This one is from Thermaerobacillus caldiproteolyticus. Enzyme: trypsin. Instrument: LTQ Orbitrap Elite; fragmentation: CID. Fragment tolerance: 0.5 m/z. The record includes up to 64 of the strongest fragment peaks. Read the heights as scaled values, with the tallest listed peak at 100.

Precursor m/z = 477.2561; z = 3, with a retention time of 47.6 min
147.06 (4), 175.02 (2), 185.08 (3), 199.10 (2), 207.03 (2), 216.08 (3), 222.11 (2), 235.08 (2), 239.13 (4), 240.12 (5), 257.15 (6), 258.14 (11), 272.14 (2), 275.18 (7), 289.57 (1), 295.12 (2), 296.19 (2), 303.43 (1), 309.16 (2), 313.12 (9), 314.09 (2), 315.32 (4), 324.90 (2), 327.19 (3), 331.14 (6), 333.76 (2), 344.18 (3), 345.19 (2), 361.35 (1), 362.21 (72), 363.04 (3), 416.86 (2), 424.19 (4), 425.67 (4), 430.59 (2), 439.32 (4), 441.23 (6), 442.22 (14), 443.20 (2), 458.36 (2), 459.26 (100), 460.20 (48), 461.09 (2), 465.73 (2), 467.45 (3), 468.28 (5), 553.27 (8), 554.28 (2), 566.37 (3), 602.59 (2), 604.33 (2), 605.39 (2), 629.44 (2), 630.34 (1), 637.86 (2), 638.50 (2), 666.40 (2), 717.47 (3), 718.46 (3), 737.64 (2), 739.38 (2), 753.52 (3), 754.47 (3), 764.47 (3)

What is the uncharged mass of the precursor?
The value is 1428.746 Da, the product of (m/z − 1.00728) and 3.

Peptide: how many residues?
The peptide is 12 residues long.

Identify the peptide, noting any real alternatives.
{"IQHNISALNTYR": "fairly high, 90%"}

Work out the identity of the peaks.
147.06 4 ?
175.02 2 ?
185.08 3 ?
199.10 2 ?
207.03 2 ?
216.08 3 ?
222.11 2 ?
235.08 2 ?
239.13 4 ?
240.12 5 ?
257.15 6 ?
258.14 11 ?
272.14 2 ?
275.18 7 ?
289.57 1 ?
295.12 2 ?
296.19 2 ?
303.43 1 ?
309.16 2 ?
313.12 9 ?
314.09 2 ?
315.32 4 ?
324.90 2 ?
327.19 3 ?
331.14 6 ?
333.76 2 ?
344.18 3 ?
345.19 2 ?
361.35 1 ?
362.21 72 b3-NH3
363.04 3 b3-NH3+i
416.86 2 ?
424.19 4 ?
425.67 4 ?
430.59 2 ?
439.32 4 ?
441.23 6 ?
442.22 14 ?
443.20 2 ?
458.36 2 ?
459.26 100 ?
460.20 48 ?
461.09 2 ?
465.73 2 ?
467.45 3 ?
468.28 5 ?
553.27 8 y4
554.28 2 y4+i
566.37 3 ?
602.59 2 ?
604.33 2 ?
605.39 2 ?
629.44 2 ?
630.34 1 ?
637.86 2 ?
638.50 2 ?
666.40 2 ?
717.47 3 ?
718.46 3 ?
737.64 2 ?
739.38 2 ?
753.52 3 ?
754.47 3 ?
764.47 3 b7